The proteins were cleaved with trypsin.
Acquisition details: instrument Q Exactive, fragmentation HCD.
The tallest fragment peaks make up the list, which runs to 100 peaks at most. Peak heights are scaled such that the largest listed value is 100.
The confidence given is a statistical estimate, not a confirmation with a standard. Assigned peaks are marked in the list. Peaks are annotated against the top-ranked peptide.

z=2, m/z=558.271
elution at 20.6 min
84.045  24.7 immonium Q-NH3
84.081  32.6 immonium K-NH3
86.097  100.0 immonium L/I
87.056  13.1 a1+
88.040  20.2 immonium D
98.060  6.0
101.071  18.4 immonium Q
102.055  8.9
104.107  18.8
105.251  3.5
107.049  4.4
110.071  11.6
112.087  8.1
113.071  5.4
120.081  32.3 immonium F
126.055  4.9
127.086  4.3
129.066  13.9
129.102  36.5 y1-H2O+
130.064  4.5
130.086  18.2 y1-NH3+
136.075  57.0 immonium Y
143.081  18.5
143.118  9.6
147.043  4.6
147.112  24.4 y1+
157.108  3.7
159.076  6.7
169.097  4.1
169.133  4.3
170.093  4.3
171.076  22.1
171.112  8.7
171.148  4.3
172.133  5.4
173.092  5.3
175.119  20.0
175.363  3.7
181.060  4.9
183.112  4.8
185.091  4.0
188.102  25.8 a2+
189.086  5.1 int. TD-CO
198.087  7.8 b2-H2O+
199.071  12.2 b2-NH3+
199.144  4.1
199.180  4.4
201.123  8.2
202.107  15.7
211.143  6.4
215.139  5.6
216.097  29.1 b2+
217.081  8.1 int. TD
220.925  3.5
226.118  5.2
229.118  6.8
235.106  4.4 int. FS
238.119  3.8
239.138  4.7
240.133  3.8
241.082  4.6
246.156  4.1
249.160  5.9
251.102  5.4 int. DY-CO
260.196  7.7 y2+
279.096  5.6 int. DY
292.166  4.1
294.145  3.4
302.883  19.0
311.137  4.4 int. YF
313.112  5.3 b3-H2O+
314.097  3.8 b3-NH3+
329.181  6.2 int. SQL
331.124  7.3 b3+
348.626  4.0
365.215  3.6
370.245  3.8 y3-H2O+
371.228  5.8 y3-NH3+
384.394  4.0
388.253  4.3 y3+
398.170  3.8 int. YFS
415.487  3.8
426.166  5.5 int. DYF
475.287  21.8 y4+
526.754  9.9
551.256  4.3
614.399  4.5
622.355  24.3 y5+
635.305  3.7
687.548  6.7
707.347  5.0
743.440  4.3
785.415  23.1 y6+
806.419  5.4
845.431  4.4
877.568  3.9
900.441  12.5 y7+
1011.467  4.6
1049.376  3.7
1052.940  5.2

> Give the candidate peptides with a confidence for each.
NTDYFSQLK (99%)